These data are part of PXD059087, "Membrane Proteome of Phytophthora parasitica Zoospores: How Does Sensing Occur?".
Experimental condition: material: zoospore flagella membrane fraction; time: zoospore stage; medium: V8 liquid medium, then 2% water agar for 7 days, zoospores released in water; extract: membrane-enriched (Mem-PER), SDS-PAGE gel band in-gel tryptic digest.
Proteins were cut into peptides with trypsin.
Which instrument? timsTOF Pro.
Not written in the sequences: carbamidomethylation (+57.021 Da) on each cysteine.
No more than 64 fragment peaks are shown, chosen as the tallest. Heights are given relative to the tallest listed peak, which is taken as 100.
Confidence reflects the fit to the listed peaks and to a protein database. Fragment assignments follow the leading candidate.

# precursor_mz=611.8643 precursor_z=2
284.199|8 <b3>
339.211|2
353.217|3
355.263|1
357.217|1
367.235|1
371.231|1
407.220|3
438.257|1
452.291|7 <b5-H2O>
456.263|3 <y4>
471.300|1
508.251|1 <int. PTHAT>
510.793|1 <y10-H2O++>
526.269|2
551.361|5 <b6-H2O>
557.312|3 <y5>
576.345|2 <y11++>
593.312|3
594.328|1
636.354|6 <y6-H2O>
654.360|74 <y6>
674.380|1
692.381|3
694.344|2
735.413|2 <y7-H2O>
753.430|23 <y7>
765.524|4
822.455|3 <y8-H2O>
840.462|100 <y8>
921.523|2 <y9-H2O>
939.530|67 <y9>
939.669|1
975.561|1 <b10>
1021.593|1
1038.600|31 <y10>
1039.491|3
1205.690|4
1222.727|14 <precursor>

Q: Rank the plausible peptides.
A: ALVVSVPTHATK (very high, 99%)

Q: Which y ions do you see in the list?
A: y4, y5, y6, y7, y8, y9, y10 and y11.